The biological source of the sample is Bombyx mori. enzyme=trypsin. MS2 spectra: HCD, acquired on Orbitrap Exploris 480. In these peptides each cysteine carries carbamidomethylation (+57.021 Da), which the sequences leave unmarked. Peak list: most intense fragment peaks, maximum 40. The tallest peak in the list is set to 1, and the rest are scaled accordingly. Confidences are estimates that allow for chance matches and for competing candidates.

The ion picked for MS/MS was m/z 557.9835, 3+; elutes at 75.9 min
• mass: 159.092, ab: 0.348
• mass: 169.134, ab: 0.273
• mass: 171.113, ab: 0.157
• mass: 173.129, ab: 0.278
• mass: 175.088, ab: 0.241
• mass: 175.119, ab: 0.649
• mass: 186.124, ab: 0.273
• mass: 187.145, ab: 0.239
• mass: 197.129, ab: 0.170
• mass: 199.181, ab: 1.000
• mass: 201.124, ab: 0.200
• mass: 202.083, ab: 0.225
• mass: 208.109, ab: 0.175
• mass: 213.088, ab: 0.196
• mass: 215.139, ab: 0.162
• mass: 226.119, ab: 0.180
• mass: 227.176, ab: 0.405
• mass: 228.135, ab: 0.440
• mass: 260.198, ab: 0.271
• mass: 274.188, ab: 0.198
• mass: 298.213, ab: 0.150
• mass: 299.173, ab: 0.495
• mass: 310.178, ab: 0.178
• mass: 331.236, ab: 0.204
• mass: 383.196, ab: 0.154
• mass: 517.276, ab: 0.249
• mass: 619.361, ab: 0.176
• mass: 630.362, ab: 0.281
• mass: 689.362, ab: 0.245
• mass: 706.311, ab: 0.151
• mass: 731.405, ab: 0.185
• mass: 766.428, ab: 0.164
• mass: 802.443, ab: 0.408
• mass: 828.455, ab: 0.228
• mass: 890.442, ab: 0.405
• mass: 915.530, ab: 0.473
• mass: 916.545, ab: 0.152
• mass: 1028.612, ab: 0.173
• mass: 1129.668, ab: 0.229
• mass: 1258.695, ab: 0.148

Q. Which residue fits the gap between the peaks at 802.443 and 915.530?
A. The two peaks differ by 113.087; this matches leucine or isoleucine (L/I), residue mass 113.084.

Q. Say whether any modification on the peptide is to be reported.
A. No reportable modification.

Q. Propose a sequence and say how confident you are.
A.
- LSNVETILLQKEER (confidence 0.99)

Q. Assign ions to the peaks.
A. {"y1": 175.119, "y7": 915.530, "y6": 802.443, "a2": 173.129, "y5": 689.362, "y9": 1129.668, "b2": 201.124, "y8": 1028.612, "y10": 1258.695}

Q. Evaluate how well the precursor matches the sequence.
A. Calculated m/z: 557.9807; error: +5.0 ppm.

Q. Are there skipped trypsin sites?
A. n = 1; after K11.

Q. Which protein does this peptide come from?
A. Uncharacterized protein (A0A8R1WKH8), residues 91 to 104.